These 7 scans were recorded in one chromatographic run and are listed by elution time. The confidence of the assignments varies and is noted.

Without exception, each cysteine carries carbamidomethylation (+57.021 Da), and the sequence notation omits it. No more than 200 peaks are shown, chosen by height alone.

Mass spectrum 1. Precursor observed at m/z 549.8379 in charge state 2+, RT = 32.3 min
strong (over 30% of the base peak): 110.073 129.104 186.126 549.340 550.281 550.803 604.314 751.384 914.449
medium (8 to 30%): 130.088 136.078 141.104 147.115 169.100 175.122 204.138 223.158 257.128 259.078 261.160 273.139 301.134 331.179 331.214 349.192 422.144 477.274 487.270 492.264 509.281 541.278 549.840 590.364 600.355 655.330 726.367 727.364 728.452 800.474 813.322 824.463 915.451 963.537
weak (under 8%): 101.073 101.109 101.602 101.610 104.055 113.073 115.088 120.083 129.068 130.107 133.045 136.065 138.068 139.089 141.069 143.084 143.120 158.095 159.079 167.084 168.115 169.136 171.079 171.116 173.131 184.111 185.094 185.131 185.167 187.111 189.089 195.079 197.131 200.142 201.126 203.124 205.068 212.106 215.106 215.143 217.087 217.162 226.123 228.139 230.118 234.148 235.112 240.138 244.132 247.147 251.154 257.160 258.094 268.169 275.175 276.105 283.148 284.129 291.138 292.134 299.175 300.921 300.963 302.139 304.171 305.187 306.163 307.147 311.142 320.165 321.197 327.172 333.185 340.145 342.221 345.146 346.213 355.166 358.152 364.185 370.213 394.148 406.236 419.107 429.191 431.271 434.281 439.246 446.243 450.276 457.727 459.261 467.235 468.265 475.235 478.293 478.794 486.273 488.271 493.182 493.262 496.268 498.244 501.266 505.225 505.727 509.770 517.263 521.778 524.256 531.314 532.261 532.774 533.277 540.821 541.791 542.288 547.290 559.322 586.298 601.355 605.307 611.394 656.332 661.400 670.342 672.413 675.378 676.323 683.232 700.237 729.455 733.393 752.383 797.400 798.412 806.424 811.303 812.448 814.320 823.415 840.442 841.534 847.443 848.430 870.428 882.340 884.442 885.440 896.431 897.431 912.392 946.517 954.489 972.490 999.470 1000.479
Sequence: AANIKLPSQR as its M+1 isotope (confidence 65%) / none of these (confidence 35%)
Interpreted peaks: imm(Q) = 101.07 | imm(K) = 101.11 | a2 = 115.09 | b2 = 143.08 | y1-NH3 = 158.10 | y1 = 175.12 | b3 = 257.13 | a4 = 342.22 | b7-NH3++ = 346.21 | b4 = 370.21 | y8++ = 478.29 | y8++ 13C = 478.79 | y4 = 487.27 | y4 13C = 488.27 | p-NH3++ = 540.82 | y5 = 600.36 | y5 13C = 601.36 | b6 = 611.39 | y6 = 728.45 | y6 13C = 729.46 | y7 = 841.53

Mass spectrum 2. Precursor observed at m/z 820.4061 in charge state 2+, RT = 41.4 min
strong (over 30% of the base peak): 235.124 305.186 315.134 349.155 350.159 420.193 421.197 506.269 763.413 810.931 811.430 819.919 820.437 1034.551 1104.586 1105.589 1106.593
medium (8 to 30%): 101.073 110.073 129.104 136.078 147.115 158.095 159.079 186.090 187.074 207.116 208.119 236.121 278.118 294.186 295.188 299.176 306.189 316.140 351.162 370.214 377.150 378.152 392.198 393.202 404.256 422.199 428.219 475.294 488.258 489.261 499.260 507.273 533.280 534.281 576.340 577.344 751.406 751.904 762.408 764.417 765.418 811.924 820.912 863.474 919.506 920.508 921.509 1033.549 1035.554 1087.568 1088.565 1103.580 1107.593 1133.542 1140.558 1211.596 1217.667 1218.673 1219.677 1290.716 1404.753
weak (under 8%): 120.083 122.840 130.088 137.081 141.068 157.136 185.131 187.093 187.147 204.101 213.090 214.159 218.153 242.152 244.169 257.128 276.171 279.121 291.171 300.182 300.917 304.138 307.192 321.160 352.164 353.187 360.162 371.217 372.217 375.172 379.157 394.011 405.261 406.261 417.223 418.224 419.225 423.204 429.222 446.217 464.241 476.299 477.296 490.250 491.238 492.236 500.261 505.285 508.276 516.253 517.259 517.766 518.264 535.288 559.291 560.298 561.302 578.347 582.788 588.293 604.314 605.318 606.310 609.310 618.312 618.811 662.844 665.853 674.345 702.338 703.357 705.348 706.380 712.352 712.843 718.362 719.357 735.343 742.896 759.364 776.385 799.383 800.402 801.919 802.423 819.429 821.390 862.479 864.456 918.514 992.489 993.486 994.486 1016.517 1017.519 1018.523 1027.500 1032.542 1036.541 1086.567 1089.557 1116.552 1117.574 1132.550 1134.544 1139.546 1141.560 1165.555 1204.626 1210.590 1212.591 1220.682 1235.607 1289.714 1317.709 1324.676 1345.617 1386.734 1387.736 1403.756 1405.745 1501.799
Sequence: DAQIAFEKNDPDFK as its M+2 isotope (confidence 90%)
Modifications: none
Formula: C73H108N18O25
Protein match: DNA-directed RNA polymerase subunit epsilon (rnpZA, A0A1D2KQ32)
Residues the ladder does not order: D1-A2, E7-K8, P11-D12
Interpreted peaks: imm(Q) = 101.07 | imm(F) = 120.08 | y1-H2O = 129.10 | y1-NH3 = 130.09 | y1 = 147.12 | a2 = 159.08 | b2 = 187.07 | y2 = 294.19 | y2 13C = 295.19 | b3 = 315.13 | b3 13C = 316.14 | b4 = 428.22 | b4 13C = 429.22 | y4-H2O = 488.26 | b5 = 499.26 | b5 13C = 500.26 | y4 = 506.27 | y4 13C = 507.27 | y4 13C2 = 508.28 | y6 = 735.34 | y8 = 992.49 | y8 13C = 993.49 | y8 13C2 = 994.49 | b9 = 1017.52 | b9 13C = 1018.52 | b10 = 1132.55 | y9 = 1139.55 | y9 13C = 1140.56 | y9 13C2 = 1141.56 | y10 = 1210.59 | b11-H2O = 1211.60 | b11-H2O 13C = 1212.59

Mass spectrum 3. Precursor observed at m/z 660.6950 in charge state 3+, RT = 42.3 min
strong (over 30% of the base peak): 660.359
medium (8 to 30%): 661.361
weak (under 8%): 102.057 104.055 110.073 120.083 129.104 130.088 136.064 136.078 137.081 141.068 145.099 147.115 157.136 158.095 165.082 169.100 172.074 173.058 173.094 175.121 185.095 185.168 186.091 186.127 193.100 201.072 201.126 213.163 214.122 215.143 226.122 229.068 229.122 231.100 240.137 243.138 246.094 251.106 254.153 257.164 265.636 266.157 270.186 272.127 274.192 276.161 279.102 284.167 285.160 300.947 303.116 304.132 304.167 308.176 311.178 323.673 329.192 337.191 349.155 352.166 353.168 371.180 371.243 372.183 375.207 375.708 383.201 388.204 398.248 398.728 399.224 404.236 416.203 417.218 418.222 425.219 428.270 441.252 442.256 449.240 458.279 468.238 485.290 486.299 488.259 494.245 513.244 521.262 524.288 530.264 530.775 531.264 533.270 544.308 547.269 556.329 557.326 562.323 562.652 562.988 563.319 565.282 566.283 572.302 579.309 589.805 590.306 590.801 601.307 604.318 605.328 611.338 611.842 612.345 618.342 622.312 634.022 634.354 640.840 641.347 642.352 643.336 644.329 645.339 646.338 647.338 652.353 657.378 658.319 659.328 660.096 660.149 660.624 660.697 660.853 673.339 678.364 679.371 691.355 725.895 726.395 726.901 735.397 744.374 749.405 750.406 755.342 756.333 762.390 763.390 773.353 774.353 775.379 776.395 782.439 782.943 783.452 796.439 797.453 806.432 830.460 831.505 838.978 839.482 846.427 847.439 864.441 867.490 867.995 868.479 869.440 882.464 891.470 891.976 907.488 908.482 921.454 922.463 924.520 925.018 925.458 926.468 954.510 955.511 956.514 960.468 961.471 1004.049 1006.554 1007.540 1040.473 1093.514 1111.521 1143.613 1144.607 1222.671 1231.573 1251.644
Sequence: MNGLIGIHHVTAITSSAEK as its M+1 isotope (confidence 99%)
Modifications: none
Formula: C85H143N25O27S
Residues the ladder does not order: G6-I7, S15-A17
Interpreted peaks: imm(E) = 102.06 | imm(M) = 104.06 | imm(H) = 110.07 | y1-H2O = 129.10 | y1-NH3 = 130.09 | y1 = 147.12 | b2-NH3 = 229.07 | b2 = 246.09 | y2 = 276.16 | b3 = 303.12 | a4 = 388.20 | b4 = 416.20 | y5 = 521.26 | y6 = 622.31 | y12++ = 640.84 | y12++ 13C = 641.35 | p+++ = 660.36 | p+++ 13C = 660.70 | y14++ = 725.90 | y14++ 13C = 726.40 | y14++ 13C2 = 726.90 | y7 = 735.40 | y15++ = 782.44 | y15++ 13C = 782.94 | y8 = 806.43 | y16-NH3++ = 830.46 | y16++ = 838.98 | y16++ 13C = 839.48 | y17++ = 867.49 | y17++ 13C = 868.00 | y9 = 907.49 | y18++ = 924.52 | y18++ 13C = 925.02 | b9-H2O = 955.51 | b9-H2O 13C = 956.51 | y10 = 1006.55 | y11 = 1143.61 | y11 13C = 1144.61

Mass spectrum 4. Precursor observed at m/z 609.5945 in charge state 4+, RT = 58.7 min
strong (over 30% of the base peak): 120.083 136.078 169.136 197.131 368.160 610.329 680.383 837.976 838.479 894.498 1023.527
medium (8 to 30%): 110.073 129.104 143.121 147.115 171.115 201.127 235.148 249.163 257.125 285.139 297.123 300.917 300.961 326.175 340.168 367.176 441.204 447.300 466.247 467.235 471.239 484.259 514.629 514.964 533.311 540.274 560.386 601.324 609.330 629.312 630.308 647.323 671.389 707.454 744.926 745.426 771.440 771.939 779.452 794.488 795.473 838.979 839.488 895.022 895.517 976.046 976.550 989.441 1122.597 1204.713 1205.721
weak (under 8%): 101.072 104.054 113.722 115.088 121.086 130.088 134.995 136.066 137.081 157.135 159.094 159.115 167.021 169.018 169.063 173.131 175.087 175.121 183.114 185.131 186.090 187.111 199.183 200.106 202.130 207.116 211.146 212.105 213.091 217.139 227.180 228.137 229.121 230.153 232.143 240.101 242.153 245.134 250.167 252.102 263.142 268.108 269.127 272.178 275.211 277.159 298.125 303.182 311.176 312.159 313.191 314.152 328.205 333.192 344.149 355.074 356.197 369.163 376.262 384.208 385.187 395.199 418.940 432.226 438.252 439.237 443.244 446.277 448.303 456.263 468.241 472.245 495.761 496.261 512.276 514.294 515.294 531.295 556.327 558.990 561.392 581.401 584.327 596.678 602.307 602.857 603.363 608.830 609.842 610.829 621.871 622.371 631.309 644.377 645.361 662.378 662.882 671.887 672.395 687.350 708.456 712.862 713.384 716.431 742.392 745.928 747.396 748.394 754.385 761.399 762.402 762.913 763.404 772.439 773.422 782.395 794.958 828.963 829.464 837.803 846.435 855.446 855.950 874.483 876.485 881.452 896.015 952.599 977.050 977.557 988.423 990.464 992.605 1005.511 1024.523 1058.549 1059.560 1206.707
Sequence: QGAGAVYLSVFHPDVVSFLATKK as its M+1 isotope (confidence 99%)
Modifications: none
Formula: C114H176N28O31
Residues the ladder does not order: Q1-G2, S9-V10, P13-V16
Interpreted peaks: a1 = 101.07 | imm(H) = 110.07 | imm(F) = 120.08 | imm(F) 13C = 121.09 | y1-H2O = 129.10 | y1-NH3 = 130.09 | imm(Y) = 136.08 | imm(Y) 13C = 137.08 | y1 = 147.12 | b2-NH3 = 169.06 | b2 = 186.09 | internal AGA = 200.11 | internal GAV = 228.14 | b3-NH3 = 240.10 | b3 = 257.13 | y5-NH3++ = 272.18 | y2 = 275.21 | b4-NH3 = 297.12 | b4-NH3 13C = 298.13 | internal PDV = 312.16 | b4 = 314.15 | b5-H2O = 367.18 | b5-NH3 = 368.16 | b5-NH3 13C = 369.16 | y3 = 376.26 | internal VFH = 384.21 | b5 = 385.19 | y4 = 447.30 | y4 13C = 448.30 | a6 = 456.26 | b6-H2O = 466.25 | b6-NH3 = 467.24 | b6-NH3 13C = 468.24 | internal SVFH = 471.24 | internal SVFH 13C = 472.25 | b6 = 484.26 | y15+++ = 558.99 | y5 = 560.39 | y5 13C = 561.39 | y16+++ = 596.68 | y11++ = 602.86 | y11++ 13C = 603.36 | b7-H2O = 629.31 | b7 = 647.32 | y12-H2O++ = 662.38 | y12-H2O++ 13C = 662.88 | y12++ = 671.39 | y12++ 13C = 671.89 | y12++ 13C2 = 672.40 | y6 = 707.45 | y6 13C = 708.46 | b14-H2O++ = 712.86 | b8-H2O = 742.39 | y13++ = 744.93 | y13++ 13C = 745.43 | y13++ 13C2 = 745.93 | b15-H2O++ = 762.40 | y7 = 794.49 | y15-H2O++ = 828.96 | y15-H2O++ 13C = 829.46 | y15++ = 837.98 | y15++ 13C = 838.48 | y15++ 13C2 = 838.98 | y15++ 13C3 = 839.49 | b17-H2O++ = 855.45 | b17-H2O++ 13C = 855.95 | y17++ = 976.05 | y17++ 13C = 976.55 | y17++ 13C2 = 977.05 | y17++ 13C3 = 977.56 | y11 = 1204.71 | y11 13C = 1205.72

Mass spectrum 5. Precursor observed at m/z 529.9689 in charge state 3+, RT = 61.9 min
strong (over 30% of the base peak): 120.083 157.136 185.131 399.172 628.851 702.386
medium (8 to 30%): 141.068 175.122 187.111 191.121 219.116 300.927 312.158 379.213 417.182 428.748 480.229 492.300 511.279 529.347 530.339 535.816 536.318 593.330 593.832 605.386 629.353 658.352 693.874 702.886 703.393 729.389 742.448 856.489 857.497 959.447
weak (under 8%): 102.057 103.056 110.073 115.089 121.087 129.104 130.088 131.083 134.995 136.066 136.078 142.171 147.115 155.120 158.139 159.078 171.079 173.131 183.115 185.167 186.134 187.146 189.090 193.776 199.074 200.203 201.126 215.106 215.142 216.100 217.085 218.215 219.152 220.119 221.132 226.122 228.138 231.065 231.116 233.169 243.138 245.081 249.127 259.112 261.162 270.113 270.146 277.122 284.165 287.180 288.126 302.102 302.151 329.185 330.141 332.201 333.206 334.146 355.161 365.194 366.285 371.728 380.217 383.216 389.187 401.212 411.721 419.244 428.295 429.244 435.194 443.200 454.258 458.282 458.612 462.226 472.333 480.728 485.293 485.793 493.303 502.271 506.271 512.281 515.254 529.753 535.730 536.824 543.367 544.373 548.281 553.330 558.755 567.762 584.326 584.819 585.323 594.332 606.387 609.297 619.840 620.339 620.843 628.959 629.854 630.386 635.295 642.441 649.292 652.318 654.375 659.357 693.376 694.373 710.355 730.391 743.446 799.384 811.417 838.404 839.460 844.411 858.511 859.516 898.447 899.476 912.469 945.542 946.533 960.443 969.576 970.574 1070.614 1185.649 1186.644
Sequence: ALFADTLNHLIGFR (confidence 99%)
Modifications: none
Formula: C74H114N20O19
Residues the ladder does not order: A1-L2, G12-F13
Interpreted peaks: imm(H) = 110.07 | imm(F) = 120.08 | imm(F) 13C = 121.09 | a2 = 157.14 | a2 13C = 158.14 | y1 = 175.12 | b2 = 185.13 | b2 13C = 186.13 | internal TL-CO = 187.15 | internal DT-CO = 189.09 | internal FA-CO = 191.12 | internal DT-H2O = 199.07 | internal TL = 215.14 | internal DT = 217.09 | internal FA = 219.12 | internal FA 13C = 220.12 | internal LN = 228.14 | internal LF-CO = 233.17 | internal LF = 261.16 | internal TLN = 329.19 | b3 = 332.20 | b3 13C = 333.21 | internal FAD = 334.15 | y6++ = 371.73 | y3 = 379.21 | y3 13C = 380.22 | y7++ = 428.75 | internal FADT = 435.19 | y8++ = 485.29 | y8++ 13C = 485.79 | y4 = 492.30 | y4 13C = 493.30 | y9++ = 535.82 | y9++ 13C = 536.32 | y9++ 13C2 = 536.82 | y10-H2O++ = 584.33 | y10-NH3++ = 584.82 | y10-NH3++ 13C = 585.32 | y10++ = 593.33 | y10++ 13C = 593.83 | y10++ 13C2 = 594.33 | y5 = 605.39 | y5 13C = 606.39 | y11-H2O++ = 619.84 | y11-NH3++ = 620.34 | y11-NH3++ 13C = 620.84 | y11++ = 628.85 | y11++ 13C = 629.35 | y11++ 13C2 = 629.85 | y12-H2O++ = 693.38 | y12-NH3++ = 693.87 | y12-NH3++ 13C = 694.37 | y12++ = 702.39 | y12++ 13C = 702.89 | y12++ 13C2 = 703.39 | y6 = 742.45 | y6 13C = 743.45 | y7-NH3 = 839.46 | y7 = 856.49 | y7 13C = 857.50 | y8 = 969.58 | y8 13C = 970.57 | y9 = 1070.61 | y10 = 1185.65 | y10 13C = 1186.64

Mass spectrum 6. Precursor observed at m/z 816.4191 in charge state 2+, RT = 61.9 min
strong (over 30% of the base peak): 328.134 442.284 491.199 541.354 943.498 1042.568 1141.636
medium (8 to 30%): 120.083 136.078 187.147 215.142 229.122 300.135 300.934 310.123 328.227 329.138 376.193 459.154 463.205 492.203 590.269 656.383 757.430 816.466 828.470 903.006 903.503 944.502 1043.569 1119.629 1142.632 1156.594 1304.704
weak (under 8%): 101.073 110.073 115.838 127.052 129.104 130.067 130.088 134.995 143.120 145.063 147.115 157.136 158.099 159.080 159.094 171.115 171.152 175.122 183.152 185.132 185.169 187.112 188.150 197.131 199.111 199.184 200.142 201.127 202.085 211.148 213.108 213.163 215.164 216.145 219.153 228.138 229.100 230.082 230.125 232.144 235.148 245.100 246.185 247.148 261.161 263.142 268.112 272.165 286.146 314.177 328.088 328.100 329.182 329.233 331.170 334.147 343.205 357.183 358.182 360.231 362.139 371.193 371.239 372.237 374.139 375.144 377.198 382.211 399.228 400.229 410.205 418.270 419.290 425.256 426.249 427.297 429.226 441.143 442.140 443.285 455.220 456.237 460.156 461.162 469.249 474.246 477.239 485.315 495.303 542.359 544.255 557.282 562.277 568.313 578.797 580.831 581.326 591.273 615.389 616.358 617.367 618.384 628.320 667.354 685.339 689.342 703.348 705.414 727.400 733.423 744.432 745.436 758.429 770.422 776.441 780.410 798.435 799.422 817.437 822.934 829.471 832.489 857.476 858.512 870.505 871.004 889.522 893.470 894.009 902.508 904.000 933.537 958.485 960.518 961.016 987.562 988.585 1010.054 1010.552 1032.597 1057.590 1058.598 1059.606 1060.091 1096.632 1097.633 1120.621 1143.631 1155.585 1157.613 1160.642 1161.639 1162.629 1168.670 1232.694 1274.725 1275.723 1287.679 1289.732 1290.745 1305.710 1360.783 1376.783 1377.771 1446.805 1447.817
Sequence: (+26)-DWYVVDATDVPLGR (confidence 85%) / none of these (confidence 15%)
Modifications: an acetaldehyde adduct on the N-terminus
Protein match: Large ribosomal subunit protein uL13 (rplM, A0A1D2KUI6)
Residues the ladder does not order: D1-W2, P11-L12
Interpreted peaks: imm(Y) = 136.08 | internal LG-CO = 143.12 | imm(W) = 159.09 | internal LG = 171.12 | y1 = 175.12 | internal PL-CO = 183.15 | internal VP = 197.13 | internal PL = 211.15 | y2 = 232.14 | internal YV-CO = 235.15 | internal YV = 263.14 | internal VDA = 286.15 | b2-H2O = 310.12 | internal VVD = 314.18 | b2 = 328.13 | b2 13C = 329.14 | y4-NH3 = 425.26 | y4 = 442.28 | y4 13C = 443.29 | a3 = 463.21 | internal YVVD = 477.24 | b3 = 491.20 | b3 13C = 492.20 | y5 = 541.35 | y5 13C = 542.36 | a4 = 562.28 | b4 = 590.27 | b4 13C = 591.27 | y6 = 656.38 | b5 = 689.34 | y7 = 757.43 | y7 13C = 758.43 | y8 = 828.47 | y8 13C = 829.47 | y9 = 943.50 | y9 13C = 944.50 | y10 = 1042.57 | y10 13C = 1043.57 | y11 = 1141.64 | y11 13C = 1142.63 | y11 13C2 = 1143.63 | y12-NH3 = 1287.68 | y12 = 1304.70 | y12 13C = 1305.71

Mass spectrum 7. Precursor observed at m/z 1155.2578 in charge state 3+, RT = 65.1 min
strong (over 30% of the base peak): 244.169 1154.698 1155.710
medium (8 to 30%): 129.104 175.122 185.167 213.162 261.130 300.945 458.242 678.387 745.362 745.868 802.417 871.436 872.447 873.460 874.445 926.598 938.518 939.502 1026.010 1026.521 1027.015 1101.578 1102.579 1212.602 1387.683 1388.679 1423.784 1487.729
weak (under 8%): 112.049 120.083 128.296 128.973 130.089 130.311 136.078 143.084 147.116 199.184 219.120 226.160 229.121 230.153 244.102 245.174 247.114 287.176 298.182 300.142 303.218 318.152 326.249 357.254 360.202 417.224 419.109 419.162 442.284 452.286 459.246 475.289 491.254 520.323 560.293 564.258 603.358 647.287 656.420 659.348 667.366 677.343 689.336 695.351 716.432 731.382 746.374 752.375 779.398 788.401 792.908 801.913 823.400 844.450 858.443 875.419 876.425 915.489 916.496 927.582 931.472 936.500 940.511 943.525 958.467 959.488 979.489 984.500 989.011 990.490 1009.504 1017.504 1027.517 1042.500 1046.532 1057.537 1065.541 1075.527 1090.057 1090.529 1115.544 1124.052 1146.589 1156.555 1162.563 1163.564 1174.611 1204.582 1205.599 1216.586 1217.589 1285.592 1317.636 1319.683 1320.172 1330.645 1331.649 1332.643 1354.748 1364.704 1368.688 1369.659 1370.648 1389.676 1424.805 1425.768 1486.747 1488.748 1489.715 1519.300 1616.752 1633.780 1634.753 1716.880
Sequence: IGTKPAFEAMQEADLLLM(ox)VGNDYPYGTYLPK as its M+2 isotope (confidence 99%)
Modifications: oxidation on M18
Formula: C158H241N35O48S2
Residues the ladder does not order: I1-E8, E12-D14, P24-Y25, G26-T27
Interpreted peaks: imm(F) = 120.08 | y1-H2O = 129.10 | y1-NH3 = 130.09 | imm(Y) = 136.08 | y1 = 147.12 | y2-H2O = 226.16 | y2 = 244.17 | y2 13C = 245.17 | internal GTK = 287.18 | y3 = 357.25 | internal LM(ox)V = 360.20 | internal LM(ox)VG = 417.22 | b9++ = 458.24 | y4 = 520.32 | y5-H2O = 603.36 | y6 = 678.39 | internal PYGTYL = 695.35 | b14++ = 745.36 | b14++ 13C = 745.87 | b14++ 13C2 = 746.37 | b15-H2O++ = 792.91 | b15++ = 801.91 | b15++ 13C = 802.42 | b8 = 844.45 | b16++ = 858.44 | b9 = 915.49 | b9 13C = 916.50 | y8 = 938.52 | b18-H2O++ = 979.49 | b10 = 1046.53 | b20-H2O++ = 1057.54 | y9 = 1101.58 | y9 13C = 1102.58 | b11 = 1174.61 | y10 = 1216.59 | y10 13C = 1217.59 | y11 = 1330.65 | y11 13C = 1331.65 | y11 13C2 = 1332.64 | y12-H2O = 1369.66 | y12-NH3 = 1370.65 | y12 = 1387.68 | y12 13C = 1388.68 | y12 13C2 = 1389.68 | y13 = 1486.75 | b14 = 1489.72 | y14-NH3 = 1616.75 | y14 = 1633.78

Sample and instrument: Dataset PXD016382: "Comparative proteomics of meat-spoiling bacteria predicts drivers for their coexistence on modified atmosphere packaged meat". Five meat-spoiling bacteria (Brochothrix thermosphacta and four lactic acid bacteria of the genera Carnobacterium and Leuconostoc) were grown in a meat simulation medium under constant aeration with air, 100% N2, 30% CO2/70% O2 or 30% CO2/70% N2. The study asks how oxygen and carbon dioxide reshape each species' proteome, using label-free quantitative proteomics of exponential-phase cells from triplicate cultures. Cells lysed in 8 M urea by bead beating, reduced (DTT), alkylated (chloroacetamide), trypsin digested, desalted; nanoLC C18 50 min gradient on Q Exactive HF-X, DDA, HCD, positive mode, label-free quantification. Recorded for this sample: material: bacterial cells; medium: meat simulation medium; time: exponential growth phase. The protease used was trypsin. For these measurements the instrument was Q Exactive HF-X and fragmentation was done by HCD.